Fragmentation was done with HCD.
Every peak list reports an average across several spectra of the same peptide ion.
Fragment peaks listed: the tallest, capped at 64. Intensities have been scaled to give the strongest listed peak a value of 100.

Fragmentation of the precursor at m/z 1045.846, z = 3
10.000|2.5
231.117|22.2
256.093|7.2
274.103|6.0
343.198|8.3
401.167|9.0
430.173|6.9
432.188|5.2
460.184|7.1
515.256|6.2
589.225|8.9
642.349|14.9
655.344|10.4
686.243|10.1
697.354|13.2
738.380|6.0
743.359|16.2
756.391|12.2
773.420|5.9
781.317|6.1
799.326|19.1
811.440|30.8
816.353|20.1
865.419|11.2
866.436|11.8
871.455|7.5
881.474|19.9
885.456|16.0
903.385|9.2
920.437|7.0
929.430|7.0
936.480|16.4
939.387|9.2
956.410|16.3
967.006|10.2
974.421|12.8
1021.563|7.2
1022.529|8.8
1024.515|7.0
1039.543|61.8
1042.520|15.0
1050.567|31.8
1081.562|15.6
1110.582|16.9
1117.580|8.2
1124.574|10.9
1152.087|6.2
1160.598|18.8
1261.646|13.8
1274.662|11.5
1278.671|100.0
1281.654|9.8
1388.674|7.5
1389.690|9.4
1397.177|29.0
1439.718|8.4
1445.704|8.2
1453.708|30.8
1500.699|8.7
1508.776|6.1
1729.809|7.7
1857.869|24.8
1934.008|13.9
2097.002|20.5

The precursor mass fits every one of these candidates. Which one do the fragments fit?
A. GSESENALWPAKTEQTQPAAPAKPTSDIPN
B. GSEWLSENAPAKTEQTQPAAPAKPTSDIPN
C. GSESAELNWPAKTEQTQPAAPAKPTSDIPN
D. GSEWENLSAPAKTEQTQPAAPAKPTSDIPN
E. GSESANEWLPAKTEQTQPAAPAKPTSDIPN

Choice D (GSEWENLSAPAKTEQTQPAAPAKPTSDIPN). Ion types: b and y; matched: 17 for A, 19 for B, 18 for C, 21 for D and 18 for E.

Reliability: 99%
Identified fragments:
| m/z | ion |
|---|---|
| 343.198 | y3 |
| 743.359 | y7 |
| 871.455 | y8 |
| 1039.543 | y10 |
| 1110.582 | y11 |
| 1278.671 | y13 |
| 1081.562 | y21^2+ |
| 1160.598 | y23^2+ |
| 274.103 | b3 |
| 460.184 | b4 |
| 589.225 | b5 |
| 816.353 | b7 |
| 903.385 | b8 |
| 974.421 | b9 |
| 1500.699 | b14 |
| 1729.809 | b16 |
| 1857.869 | b17 |
| 929.430 | b17^2+ |
| 2097.002 | b20 |
| 1397.177 | b27^2+ |
| 1453.708 | b28^2+ |
| 1022.529 | y10-NH3 |
| 1261.646 | y13-NH3 |
| 1389.690 | y14-NH3 |
| 1024.515 | y20-NH3^2+ |
| 1152.087 | y23-NH3^2+ |
| 256.093 | b3-H2O |
| 686.243 | b6-NH3 |
| 799.326 | b7-NH3 |
| 956.410 | b9-H2O |
| 920.437 | b17-H2O^2+ |
| 432.188 | a4 |
| 401.167 | internal PTSD |
| 430.173 | internal WEN |
| 655.344 | internal PAKTEQ |